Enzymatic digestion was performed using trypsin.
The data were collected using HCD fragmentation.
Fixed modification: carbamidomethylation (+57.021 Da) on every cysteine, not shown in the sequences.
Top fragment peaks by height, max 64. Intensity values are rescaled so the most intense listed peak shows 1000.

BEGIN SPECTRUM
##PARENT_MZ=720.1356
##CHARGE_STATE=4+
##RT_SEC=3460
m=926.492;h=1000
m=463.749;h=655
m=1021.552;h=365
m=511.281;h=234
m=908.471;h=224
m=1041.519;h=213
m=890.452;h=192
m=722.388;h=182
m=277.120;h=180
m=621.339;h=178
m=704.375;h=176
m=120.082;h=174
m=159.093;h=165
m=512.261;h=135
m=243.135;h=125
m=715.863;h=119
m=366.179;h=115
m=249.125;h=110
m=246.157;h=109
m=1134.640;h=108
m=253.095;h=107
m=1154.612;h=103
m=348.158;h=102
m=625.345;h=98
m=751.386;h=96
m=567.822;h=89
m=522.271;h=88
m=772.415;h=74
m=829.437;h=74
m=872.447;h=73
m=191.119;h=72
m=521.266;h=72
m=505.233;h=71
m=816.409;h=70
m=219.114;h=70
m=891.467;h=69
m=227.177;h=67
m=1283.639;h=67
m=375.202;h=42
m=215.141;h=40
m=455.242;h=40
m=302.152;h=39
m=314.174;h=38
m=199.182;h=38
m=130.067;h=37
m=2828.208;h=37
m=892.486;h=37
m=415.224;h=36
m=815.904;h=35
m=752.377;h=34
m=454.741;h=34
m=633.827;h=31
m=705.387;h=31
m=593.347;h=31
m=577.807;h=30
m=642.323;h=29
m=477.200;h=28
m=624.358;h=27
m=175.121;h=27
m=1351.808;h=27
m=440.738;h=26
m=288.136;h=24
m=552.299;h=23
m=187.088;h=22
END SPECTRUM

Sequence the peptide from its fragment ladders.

Precursor record: m/z 720.1356 | charge 4+ | neutral mass 2876.513 Da.

For the y series, read from the C-terminus and start from water plus a proton (19.018):
y1 175.121: +156.103 = R
y2 246.157: +71.036 = A
y3 375.202: +129.045 = E
y4 512.261: +137.059 = H
y5 625.345: +113.084 = L/I
y6 772.415: +147.070 = F
y7 829.437: +57.022 = G
y8 926.492: +97.055 = P
y9 1041.519: +115.027 = D
y10 1154.612: +113.093 = L/I
y11 1283.639: +129.027 = E
Step from the last y ion to MH+: 1593.88 = a gap of unknown composition

From the N-terminus, the b series, with one proton (1.007) as its origin:
b2 253.095: +252.088 = a gap that could be D + H
b3 366.179: +113.084 = L/I
b 522.271: +156.092 = a gap that could be R, or G + V
b 621.339: +99.068 = V
b 722.388: +101.049 = T
b 908.471: +186.083 = W
b 1021.552: +113.081 = L/I
b 1134.640: +113.088 = L/I

Across the two ladders, b 1134.640 to the complement of y 1283.639: 460.25 = a gap of unknown composition

Putting the steps together: [252.088 Da]L[156.092 Da]VTWLL[460.25 Da]ELDPGFLHEAR. This is not a full sequence. Any L could be I.

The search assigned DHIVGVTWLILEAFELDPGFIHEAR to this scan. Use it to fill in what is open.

252.088 Da is DH, whose residues add up to 252.086.
156.092 Da is VG, whose residues add up to 156.090.
460.25 Da is LEAF, whose residues add up to 460.232.
Total: 2876.486 Da calculated, 2876.513 Da from the precursor.

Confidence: 99%
Annotation: immonium F (120.082), immonium W (159.093), y1 (175.121), internal AF-CO (191.119), internal LI-CO (199.182), internal LE-CO (215.141), internal AF (219.114), internal LI (227.177), internal LE (243.135), y2 (246.157), internal FE-CO (249.125), b2 (253.095), internal FE (277.120), internal TW (288.136), internal PGF (302.152), internal LEA (314.174), internal EAF (348.158), b3 (366.179), y3 (375.202), y7++ (415.224), b8++ (454.741), y8-NH3++ (455.242), y8++ (463.749), internal EAFE (477.200), internal FELD (505.233), b9++ (511.281), y4 (512.261), y9++ (521.266), b5 (522.271), internal PGFIH (552.299), b10++ (567.822), y10++ (577.807), a6 (593.347), b6 (621.339), b11++ (624.358), y5 (625.345), y11++ (642.323), b7-H2O (704.375), y12++ (715.863), b7 (722.388), y13++ (751.386), y6 (772.415), y14++ (815.904), y7 (829.437), y15++ (872.447), b8-H2O (890.452), b8 (908.471), y8 (926.492), b9 (1021.552), y9 (1041.519), b10 (1134.640), y10 (1154.612), y11 (1283.639)